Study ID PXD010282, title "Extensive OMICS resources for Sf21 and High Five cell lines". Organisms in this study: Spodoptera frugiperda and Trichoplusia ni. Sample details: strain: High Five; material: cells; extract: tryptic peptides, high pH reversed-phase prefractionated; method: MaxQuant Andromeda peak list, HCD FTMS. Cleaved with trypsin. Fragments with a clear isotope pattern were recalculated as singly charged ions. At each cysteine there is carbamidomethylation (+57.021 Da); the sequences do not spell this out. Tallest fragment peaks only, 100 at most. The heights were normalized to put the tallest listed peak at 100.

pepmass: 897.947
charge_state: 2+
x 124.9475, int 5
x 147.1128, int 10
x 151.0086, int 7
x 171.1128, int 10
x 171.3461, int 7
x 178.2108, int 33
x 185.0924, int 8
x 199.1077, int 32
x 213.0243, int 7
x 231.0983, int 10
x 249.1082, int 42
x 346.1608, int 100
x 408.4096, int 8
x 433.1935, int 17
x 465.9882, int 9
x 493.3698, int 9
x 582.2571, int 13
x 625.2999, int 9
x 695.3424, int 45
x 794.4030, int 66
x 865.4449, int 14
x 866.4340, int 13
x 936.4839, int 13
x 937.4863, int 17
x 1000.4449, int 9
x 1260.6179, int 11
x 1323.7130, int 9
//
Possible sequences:
1. DIHDTLVAAAQNISPTE - 99%
PTMs: none
Elemental formula: C76H123N21O29
Monoisotopic mass: 1793.8796 Da
Share of listed intensity explained: 69%
Cleavages seen: 8 of 16
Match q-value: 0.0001
Measured neutral mass: 1793.879 Da
Annotated peaks: [(249.1082, "y2"), (346.1608, "y3"), (433.1935, "y4"), (582.2571, "b5"), (695.3424, "b6"), (794.4030, "b7"), (865.4449, "b8"), (936.4839, "b9"), (231.0983, "y2-H2O"), (171.1128, "int. VA"), (185.0924, "int. SP"), (199.1077, "int. PT")]